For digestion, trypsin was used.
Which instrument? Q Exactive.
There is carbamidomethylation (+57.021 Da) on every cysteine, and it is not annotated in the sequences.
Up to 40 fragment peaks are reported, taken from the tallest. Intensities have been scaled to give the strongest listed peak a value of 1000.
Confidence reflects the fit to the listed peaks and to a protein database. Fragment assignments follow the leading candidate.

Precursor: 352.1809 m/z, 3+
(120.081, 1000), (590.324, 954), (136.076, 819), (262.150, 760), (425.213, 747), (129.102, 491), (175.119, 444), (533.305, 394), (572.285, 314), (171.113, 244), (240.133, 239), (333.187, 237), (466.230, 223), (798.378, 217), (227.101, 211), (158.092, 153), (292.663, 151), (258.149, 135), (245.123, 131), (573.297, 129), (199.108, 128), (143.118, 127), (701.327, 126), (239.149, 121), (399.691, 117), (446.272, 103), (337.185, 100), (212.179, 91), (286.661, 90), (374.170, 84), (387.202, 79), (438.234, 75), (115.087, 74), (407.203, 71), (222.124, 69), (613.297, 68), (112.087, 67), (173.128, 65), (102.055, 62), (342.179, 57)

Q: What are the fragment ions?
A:
m/z 175.119: y1 +R
m/z 262.150: y2 +S
m/z 425.213: y3 +Y
m/z 572.285: y4 +F
m/z 701.327: y5 +E
m/z 798.378: y6 +P
m/z 399.691: y6++
m/z 158.092: y1-NH3
m/z 245.123: y2-NH3
m/z 407.203: y3-H2O
m/z 239.149: b2-H2O
m/z 240.133: b2-NH3
m/z 120.081: b2-H2O++
m/z 337.185: b3-NH3
m/z 466.230: b4-NH3
m/z 613.297: b5-NH3
m/z 199.108: int. PE-CO
m/z 227.101: int. PE
m/z 374.170: int. PEF
m/z 102.055: imm(E)
m/z 112.087: imm(R-NH3)
m/z 136.076: imm(Y)

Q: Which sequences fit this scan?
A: QKPEFYSR
Reliability: very high, 99%

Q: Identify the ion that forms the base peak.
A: The peak at m/z 120.081 is b2-H2O++: the first 2 residues (QK), charge 2+ after loss of water.

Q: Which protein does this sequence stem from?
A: Pleckstrin homology-like domain family B member 2 (Phldb2, Q8K1N2), residues 966 to 973.

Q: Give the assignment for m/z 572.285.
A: Ion: y4. m/z: 572.285. Corresponds to the last 4 residues (FYSR), charge 1+.